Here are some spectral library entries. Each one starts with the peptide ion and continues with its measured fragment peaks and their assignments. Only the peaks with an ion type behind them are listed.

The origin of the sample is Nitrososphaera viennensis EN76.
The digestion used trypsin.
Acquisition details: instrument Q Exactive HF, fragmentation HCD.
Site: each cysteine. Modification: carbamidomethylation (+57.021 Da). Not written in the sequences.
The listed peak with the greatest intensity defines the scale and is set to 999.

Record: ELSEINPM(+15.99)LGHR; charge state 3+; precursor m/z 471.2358
175.118 726 y(1)
215.138 863 a(2)
225.122 175 b(2)-H2O
312.155 154 b(3)-H2O
330.165 156 b(3)
331.690 165 y(6)-CH4SO^2
363.688 999 y(6)^2
369.199 318 y(3)
412.195 109 y(7)-NH3^2
420.708 291 y(7)^2
477.251 218 y(8)^2
482.282 306 y(4)
532.766 126 y(9)-H2O^2
565.318 102 y(5)-CH4SO
585.291 175 y(10)^2
629.314 150 y(5)
662.372 414 y(6)-CH4SO
726.370 614 y(6)
776.413 120 y(7)-CH4SO
840.412 190 y(7)
Certainty: 99%

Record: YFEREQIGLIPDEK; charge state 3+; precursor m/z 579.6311
120.080 174 Imm-F
129.102 150 y(1)-H2O
130.086 35 y(1)-NH3
136.075 999 Imm-Y
143.118 46 int IG-CO
147.112 63 y(1)
171.112 40 int IG
185.092 30 int PD-CO
213.086 96 int PD
240.098 74 int EQ-H2O
244.621 24 y(4)^2
258.108 42 int EQ
258.144 210 y(2)-H2O
276.154 310 y(2)
283.143 285 a(2)
284.197 62 int IGL
311.138 61 b(2)
342.128 108 int PDE
391.181 60 y(3)
427.194 81 b(6)^2
470.225 55 y(4)-H2O
488.233 804 y(4)
543.249 36 int EREQ
601.316 153 y(5)
649.358 47 y(11)^2
704.875 35 y(12)-H2O^2
713.878 242 y(12)^2
725.326 46 b(5)
771.421 214 y(7)
787.413 164 y(13)^2
825.383 81 a(6)
853.380 324 b(6)
884.507 23 y(8)
938.471 45 a(7)
966.465 33 b(7)
1006.460 30 b(8)-NH3
1023.482 163 b(8)
1108.574 61 a(9)
1119.542 30 b(9)-NH3
1136.567 138 b(9)
1249.645 25 b(10)
Certainty: 99%

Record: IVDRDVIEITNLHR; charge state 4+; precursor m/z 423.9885
156.592 36 y(2)^2
158.092 29 y(1)-NH3
175.118 362 y(1)
185.164 495 a(2)
187.144 39 int IT-CO
197.128 100 int IT-H2O
213.134 43 y(3)^2
213.159 90 b(2)
215.138 281 int IT
216.097 65 int TN
225.123 25 int IE-H2O
243.133 124 int IE
251.149 20 int LH
270.155 62 y(4)^2
272.135 21 int DR
294.166 26 y(2)-H2O
295.151 63 y(2)-NH3
300.160 72 b(5)^2
311.674 35 y(5)-H2O^2
312.177 310 y(2)
320.678 240 y(5)^2
329.180 20 int ITN
349.694 54 b(6)^2
368.709 20 y(6)-NH3^2
377.220 141 y(6)^2
387.160 75 int DRD
432.736 170 y(7)-H2O^2
441.740 74 y(7)^2
484.286 27 b(4)
486.229 363 int VDRD
494.265 223 y(12)^3
498.283 37 y(8)^2
522.276 71 y(4)-NH3
527.287 257 y(13)^3
539.303 609 y(4)
571.318 41 a(5)
596.324 32 y(10)-H2O^2
599.312 427 b(5)
622.340 39 y(5)-H2O
623.324 115 y(5)-NH3
640.350 999 y(5)
670.385 161 a(6)
698.380 561 b(6)
736.410 63 y(6)-NH3
753.434 367 y(6)
811.466 56 b(7)
864.465 92 y(7)-H2O
882.477 252 y(7)
912.507 22 a(8)
940.506 215 b(8)
Certainty: 99%